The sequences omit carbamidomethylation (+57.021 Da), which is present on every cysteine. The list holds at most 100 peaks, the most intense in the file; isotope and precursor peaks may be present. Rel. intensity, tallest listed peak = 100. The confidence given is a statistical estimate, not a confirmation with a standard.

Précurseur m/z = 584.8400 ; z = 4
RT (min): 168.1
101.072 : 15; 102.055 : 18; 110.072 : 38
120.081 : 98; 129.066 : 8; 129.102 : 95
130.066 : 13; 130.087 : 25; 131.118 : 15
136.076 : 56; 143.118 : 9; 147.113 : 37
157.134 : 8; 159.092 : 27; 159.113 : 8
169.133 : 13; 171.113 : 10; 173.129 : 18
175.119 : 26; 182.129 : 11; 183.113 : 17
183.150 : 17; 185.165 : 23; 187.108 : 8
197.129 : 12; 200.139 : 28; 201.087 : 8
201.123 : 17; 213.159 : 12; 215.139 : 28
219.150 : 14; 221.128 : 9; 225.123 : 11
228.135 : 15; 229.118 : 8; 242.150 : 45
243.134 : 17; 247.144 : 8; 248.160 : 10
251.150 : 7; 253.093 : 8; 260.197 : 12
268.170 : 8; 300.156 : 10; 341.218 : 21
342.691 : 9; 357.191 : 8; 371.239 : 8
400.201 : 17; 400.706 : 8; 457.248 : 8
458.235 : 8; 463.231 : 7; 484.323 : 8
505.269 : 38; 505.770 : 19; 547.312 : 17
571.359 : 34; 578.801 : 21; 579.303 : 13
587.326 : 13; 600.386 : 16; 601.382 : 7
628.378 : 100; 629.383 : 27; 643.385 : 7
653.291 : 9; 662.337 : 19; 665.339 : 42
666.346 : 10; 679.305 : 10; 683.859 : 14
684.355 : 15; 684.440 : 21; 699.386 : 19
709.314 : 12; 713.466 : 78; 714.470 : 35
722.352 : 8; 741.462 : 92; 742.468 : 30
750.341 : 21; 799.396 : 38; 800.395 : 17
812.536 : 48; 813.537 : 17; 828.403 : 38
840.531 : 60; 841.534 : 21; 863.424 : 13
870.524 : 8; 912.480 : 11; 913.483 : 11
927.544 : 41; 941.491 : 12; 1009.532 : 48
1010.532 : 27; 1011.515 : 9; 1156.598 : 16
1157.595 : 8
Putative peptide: RLLTSGIVIQVFPLHDSEALK (very high)
Modifications: none | Chemical formula: C107H178N28O30 | Monoisotopic mass: 2335.3264 Da | Precursor error: +1.9 ppm | Share of listed intensity explained: 60% | Bonds covered: 13 of 20 | Protein: Anoctamin-10 (ANO10, Q9NW15) | Precursor neutral mass: 2335.331 Da
Fragment annotation: 101.072 [Q immonium]; 102.055 [E immonium]; 110.072 [H immonium]; 120.081 [F immonium]; 129.102 [y1-H2O]; 130.087 [y1-NH3]; 147.113 [y1]; 260.197 [y2]; 341.218 [internal-VIQ]; 371.239 [b7++]; 400.201 [y7++]; 400.706 [y7++ M+1]; 463.231 [internal-PLHD]; 484.323 [b4]; 505.269 [y9++]; 505.770 [y9++ M+1]; 547.312 [y5]; 571.359 [b5]; 578.801 [y10++]; 579.303 [y10++ M+1]; 600.386 [a6]; 628.378 [b6]; 629.383 [b6 M+1]; 662.337 [y6]; 679.305 [internal-PLHDSE]; 683.859 [y12-NH3++]; 684.355 [y12-NH3++ M+1]; 713.466 [a7]; 714.470 [a7 M+1]; 741.462 [b7]; 742.468 [b7 M+1]; 799.396 [y7]; 800.395 [y7 M+1]; 812.536 [a8]; 813.537 [a8 M+1]; 840.531 [b8]; 841.534 [b8 M+1]; 912.480 [y8]; 913.483 [y8 M+1]; 1009.532 [y9]; 1010.532 [y9 M+1]; 1156.598 [y10]; 1157.595 [y10 M+1]

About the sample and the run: Species of origin: Homo sapiens. The sample: material: fibroblast cells; treatment: interleukin 1-beta; extract: nuclear protein fraction; method: data-dependent LC-MS/MS, Q Exactive, label-free. Enzyme used for proteolysis: trypsin. Acquired with HCD fragmentation.